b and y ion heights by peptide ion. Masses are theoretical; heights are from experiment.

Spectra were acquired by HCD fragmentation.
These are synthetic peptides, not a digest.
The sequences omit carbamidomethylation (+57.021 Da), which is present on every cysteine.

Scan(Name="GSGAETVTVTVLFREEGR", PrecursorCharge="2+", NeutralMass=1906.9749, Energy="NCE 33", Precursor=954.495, mz=np.array([175.119, 202.082, 232.140, 273.119, 361.183, 402.162, 490.226, 503.210, 553.801, 602.278, 603.336, 653.859, 703.394, 753.917, 793.395, 818.439, 882.468, 906.479, 925.984, 1002.510, 1106.595, 1205.664, 1306.711, 1405.780, 1506.828, 1547.806, 1676.849]), intensity=np.array([47, 9, 100, 18, 35, 14, 21, 19, 6, 13, 12, 13, 13, 48, 6, 7, 20, 12, 7, 5, 16, 11, 16, 9, 7, 7, 22]), annotation=["y1", "b3", "y2", "b4", "y3", "b5", "y4", "b6", "y9^2+", "b7", "y10^2+", "y11^2+", "y12^2+", "y13^2+", "y6", "y14^2+", "y16^2+", "y7", "y17^2+", "b11", "y9", "y10", "y11", "y12", "y13", "b15", "b16"])

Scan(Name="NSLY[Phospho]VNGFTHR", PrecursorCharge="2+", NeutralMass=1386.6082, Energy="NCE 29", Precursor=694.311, mz=np.array([175.119, 202.082, 312.178, 315.166, 413.226, 537.232, 558.196, 560.294, 593.774, 617.315, 637.290, 657.264, 731.358, 830.427, 1073.456, 1186.541]), intensity=np.array([35, 32, 9, 37, 25, 20, 43, 8, 53, 42, 42, 14, 90, 87, 100, 27]), annotation=["y1", "b2", "y2", "b3", "y3", "y8^2+", "b4", "y4", "y9^2+", "y5", "y10^2+", "b5", "y6", "y7", "y8", "y9"])

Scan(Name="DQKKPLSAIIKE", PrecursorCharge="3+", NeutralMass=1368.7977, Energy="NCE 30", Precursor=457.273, mz=np.array([148.060, 244.093, 251.665, 276.155, 287.184, 299.171, 355.713, 372.188, 389.239, 399.229, 434.748, 435.768, 491.290, 499.816, 500.283, 502.324, 547.832, 563.863, 573.361, 611.880, 660.393, 710.420, 773.477, 797.452, 868.489, 870.529, 981.573, 1094.657]), intensity=np.array([100, 46, 7, 74, 4, 11, 11, 4, 50, 6, 13, 13, 20, 19, 9, 30, 7, 31, 28, 4, 52, 4, 6, 4, 13, 26, 19, 7]), annotation=["y1", "b2", "y4^2+", "y2", "y5^2+", "b5^2+", "b6^2+", "b3", "y3", "b7^2+", "b8^2+", "y8^2+", "b9^2+", "y9^2+", "b4", "y4", "b10^2+", "y10^2+", "y5", "b11^2+", "y6", "b6", "y7", "b7", "b8", "y8", "b9", "b10"])

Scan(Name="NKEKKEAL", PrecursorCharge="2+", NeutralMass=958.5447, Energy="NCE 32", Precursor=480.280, mz=np.array([132.102, 203.139, 243.145, 372.188, 379.214, 414.732, 423.258, 460.277, 588.372, 628.378, 717.414, 828.457]), intensity=np.array([100, 48, 27, 33, 16, 70, 62, 31, 53, 15, 88, 24]), annotation=["y1", "y2", "b2", "b3", "b6^2+", "b7^2+", "y7^2+", "y4", "y5", "b5", "y6", "b7"])

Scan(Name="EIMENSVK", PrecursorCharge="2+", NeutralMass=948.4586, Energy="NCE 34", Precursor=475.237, mz=np.array([147.113, 243.134, 246.181, 333.213, 354.173, 447.256, 576.299, 707.339, 820.423]), intensity=np.array([29, 11, 11, 17, 10, 41, 72, 100, 2]), annotation=["y1", "b2", "y2", "y3", "y6^2+", "y4", "y5", "y6", "y7"])

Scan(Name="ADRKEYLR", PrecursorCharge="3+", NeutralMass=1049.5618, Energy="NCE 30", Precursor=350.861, mz=np.array([175.119, 187.071, 226.137, 236.137, 288.203, 300.659, 343.172, 354.706, 382.190, 432.756, 438.732, 451.266, 471.267, 490.270, 580.309, 600.310, 708.404, 763.373]), intensity=np.array([45, 5, 4, 2, 43, 18, 9, 3, 3, 43, 2, 63, 16, 100, 21, 6, 9, 1]), annotation=["y1", "b2", "y3^2+", "b4^2+", "y2", "b5^2+", "b3", "y5^2+", "b6^2+", "y6^2+", "b7^2+", "y3", "b4", "y7^2+", "y4", "b5", "y5", "b6"])

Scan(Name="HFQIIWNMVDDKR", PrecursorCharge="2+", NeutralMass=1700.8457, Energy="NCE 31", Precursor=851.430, mz=np.array([175.119, 285.135, 303.214, 413.193, 418.241, 526.277, 632.336, 639.361, 709.366, 782.901, 877.420, 1063.499, 1176.583, 1289.667, 1417.726, 1564.794]), intensity=np.array([37, 100, 86, 31, 13, 50, 12, 33, 10, 12, 15, 70, 73, 35, 59, 27]), annotation=["y1", "b2", "y2", "b3", "y3", "b4", "y5", "b5", "y11^2+", "y12^2+", "y7", "y8", "y9", "y10", "y11", "y12"])

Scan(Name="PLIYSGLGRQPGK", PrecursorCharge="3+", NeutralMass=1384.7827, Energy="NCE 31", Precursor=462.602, mz=np.array([147.113, 204.134, 211.144, 301.187, 321.688, 324.228, 378.230, 406.741, 429.246, 450.257, 479.279, 487.292, 531.788, 543.309, 585.347, 588.330, 631.345, 642.368, 644.872, 755.452, 812.474, 899.506, 1062.569]), intensity=np.array([13, 5, 74, 30, 3, 13, 5, 15, 1, 49, 2, 2, 100, 7, 4, 94, 2, 46, 47, 10, 32, 86, 44]), annotation=["y1", "y2", "b2", "y3", "y6^2+", "b3", "y7^2+", "y8^2+", "y4", "y9^2+", "b9^2+", "b4", "y10^2+", "b10^2+", "y5", "y11^2+", "b6", "y6", "y12^2+", "y7", "y8", "y9", "y10"])

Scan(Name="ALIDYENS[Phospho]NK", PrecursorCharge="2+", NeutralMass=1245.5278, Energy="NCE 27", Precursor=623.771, mz=np.array([147.113, 185.128, 261.156, 298.213, 413.239, 417.655, 428.154, 531.711, 542.197, 671.240, 834.303, 949.330, 1062.414]), intensity=np.array([4, 77, 5, 12, 12, 3, 4, 15, 7, 10, 45, 100, 56]), annotation=["y1", "b2", "y2", "b3", "b4", "y6^2+", "y3", "y8^2+", "y4", "y5", "y6", "y7", "y8"])

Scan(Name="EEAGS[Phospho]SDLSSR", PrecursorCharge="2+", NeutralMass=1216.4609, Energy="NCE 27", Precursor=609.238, mz=np.array([175.119, 259.092, 262.151, 330.130, 349.183, 462.267, 480.195, 577.294, 664.326, 831.324, 888.346, 959.383]), intensity=np.array([32, 81, 41, 18, 100, 59, 38, 59, 57, 20, 39, 80]), annotation=["y1", "b2", "y2", "b3", "y3", "y4", "y9^2+", "y5", "y6", "y7", "y8", "y9"])

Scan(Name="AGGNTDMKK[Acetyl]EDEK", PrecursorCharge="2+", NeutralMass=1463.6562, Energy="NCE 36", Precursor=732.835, mz=np.array([129.066, 147.113, 186.087, 276.155, 300.130, 391.182, 516.205, 520.225, 583.274, 640.295, 668.806, 690.330, 697.317, 818.425, 945.446, 949.466, 1064.493, 1074.488, 1165.541, 1189.515]), intensity=np.array([37, 60, 28, 100, 9, 32, 15, 44, 8, 8, 11, 95, 9, 50, 9, 69, 49, 9, 31, 11]), annotation=["b2", "y1", "b3", "y2", "b4", "y3", "b6", "y4", "y9^2+", "y10^2+", "y11^2+", "y5", "y12^2+", "y6", "b9", "y7", "y8", "b10", "y9", "b11"])

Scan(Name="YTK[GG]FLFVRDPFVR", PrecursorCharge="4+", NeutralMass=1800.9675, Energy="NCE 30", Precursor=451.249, mz=np.array([175.119, 265.118, 274.187, 395.222, 421.256, 444.756, 507.256, 513.293, 518.290, 546.975, 574.832, 633.336, 648.367, 654.325, 767.409]), intensity=np.array([6, 5, 4, 3, 1, 21, 2, 1, 100, 2, 20, 2, 16, 4, 1]), annotation=["y1", "b2", "y2", "y6^2+", "y3", "y7^2+", "b3", "y11^3+", "y8^2+", "y12^3+", "y9^2+", "y5", "y10^2+", "b4", "b5"])